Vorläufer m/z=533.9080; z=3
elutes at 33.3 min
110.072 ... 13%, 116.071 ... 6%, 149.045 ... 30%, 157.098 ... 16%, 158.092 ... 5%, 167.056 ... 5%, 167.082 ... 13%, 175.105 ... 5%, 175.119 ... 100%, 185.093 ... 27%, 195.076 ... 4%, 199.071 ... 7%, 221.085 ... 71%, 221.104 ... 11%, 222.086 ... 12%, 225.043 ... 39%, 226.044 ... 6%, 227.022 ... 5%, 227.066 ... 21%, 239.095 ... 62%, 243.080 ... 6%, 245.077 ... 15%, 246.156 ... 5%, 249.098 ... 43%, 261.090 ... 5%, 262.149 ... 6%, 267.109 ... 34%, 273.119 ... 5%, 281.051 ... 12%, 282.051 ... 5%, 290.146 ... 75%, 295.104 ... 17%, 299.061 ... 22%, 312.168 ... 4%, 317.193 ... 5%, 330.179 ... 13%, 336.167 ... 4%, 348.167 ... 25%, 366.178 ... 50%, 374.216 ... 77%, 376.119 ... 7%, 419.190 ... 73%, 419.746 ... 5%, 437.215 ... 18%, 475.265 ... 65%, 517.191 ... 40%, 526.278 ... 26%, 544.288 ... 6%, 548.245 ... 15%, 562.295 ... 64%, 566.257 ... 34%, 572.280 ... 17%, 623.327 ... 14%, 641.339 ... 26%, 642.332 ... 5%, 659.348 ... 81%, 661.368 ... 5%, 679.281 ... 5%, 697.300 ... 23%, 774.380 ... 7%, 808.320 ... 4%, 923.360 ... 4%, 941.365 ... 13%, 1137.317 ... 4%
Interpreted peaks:
| m/z | ion |
|---|---|
| 110.072 | immonium H |
| 157.098 | int. PS-CO |
| 158.092 | y1-NH3 |
| 167.082 | int. PS-H2O |
| 175.119 | y1 |
| 185.093 | int. PS |
| 227.066 | int. ED-H2O |
| 243.080 | int. EM-H2O |
| 245.077 | int. ED |
| 246.156 | y2 |
| 249.098 | b2-H2O |
| 261.090 | int. EM |
| 267.109 | b2 |
| 317.193 | y3 |
| 330.179 | y7(2+) |
| 348.167 | b3-H2O |
| 366.178 | b3 |
| 374.216 | y4 |
| 376.119 | int. MED |
| 437.215 | b4 |
| 475.265 | y5 |
| 544.288 | y6-H2O |
| 548.245 | b5-H2O |
| 562.295 | y6 |
| 566.257 | b5 |
| 641.339 | y7-H2O |
| 659.348 | y7 |
| 679.281 | b6-H2O |
| 697.300 | b6 |
| 774.380 | y8 |
| 923.360 | b8-H2O |
| 941.365 | b8 |
Call: EHVAEMEDPSTGAAR, probability 99%
Elemental formula: C64H102N20O26S
Theoretical neutral mass: 1598.6995 Da
Matched intensity: 58%
Bonds covered: 13 of 14
Protein match: Hexokinase-3 (HK3, P52790)
Location: 350-364
Neutral mass: 1598.702 Da
Order not shown by the fragments: E1-H2

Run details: Origin (species): Homo sapiens. Fragment ions were generated by HCD.